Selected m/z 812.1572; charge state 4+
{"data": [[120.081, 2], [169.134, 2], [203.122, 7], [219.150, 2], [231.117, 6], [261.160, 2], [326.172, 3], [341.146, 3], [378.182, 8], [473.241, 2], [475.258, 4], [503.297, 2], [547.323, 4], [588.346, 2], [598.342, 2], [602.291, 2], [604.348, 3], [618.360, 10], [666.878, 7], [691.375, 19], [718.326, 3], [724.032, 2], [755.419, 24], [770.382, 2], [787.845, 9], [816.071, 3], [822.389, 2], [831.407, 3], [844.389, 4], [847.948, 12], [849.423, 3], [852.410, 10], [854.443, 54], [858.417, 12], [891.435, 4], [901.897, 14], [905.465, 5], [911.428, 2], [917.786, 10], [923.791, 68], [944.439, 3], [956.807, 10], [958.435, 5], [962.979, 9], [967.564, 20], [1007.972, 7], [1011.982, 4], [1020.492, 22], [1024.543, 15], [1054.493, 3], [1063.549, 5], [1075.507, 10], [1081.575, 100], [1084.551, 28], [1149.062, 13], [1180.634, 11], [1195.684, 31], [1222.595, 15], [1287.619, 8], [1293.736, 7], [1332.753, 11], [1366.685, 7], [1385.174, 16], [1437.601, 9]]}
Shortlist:
#1 MVFVPVEFEKDDDTNFHIDLVHAASTLR, 0.99
Formula: C146H221N37O45S
Calculated mass: 3244.5863 Da
Share of listed intensity explained: 50%
Bonds covered: 18 of 27
Observed mass: 3244.600 Da
Interpreted peaks:
y5	547.323
y6	618.360
y7	755.419
y9	967.564
y11	1195.684
y11^2	598.342
y12	1332.753
y12^2	666.878
y15^2	847.948
y16^2	905.465
y17^2	962.979
y18^2	1020.492
y19^2	1084.551
y20^2	1149.062
y21^2	1222.595
y22^3	858.417
y23^3	891.435
y24^2	1385.174
y24^3	923.791
y25^3	956.807
b2	231.117
b3	378.182
y18-NH3^2	1011.982
a2	203.122
PVE internal	326.172
PVEF internal	473.241
imm. F	120.081

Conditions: Species in the dataset: Homo sapiens and Toxoplasma gondii RH. The sample: strain: RH AP2XII-1 mAID / AP2XI-2 mAID; material: infected human foreskin fibroblast cells; genotype: AP2XII-1 and AP2XI-2 conditional double knockdown (auxin-inducible degron); treatment: indole-3-acetic acid (AP2 depletion); time: 48 h; medium: DMEM with 10% fetal bovine serum. Proteins were subjected to digestion with trypsin. Acquisition was done on Q Exactive HF.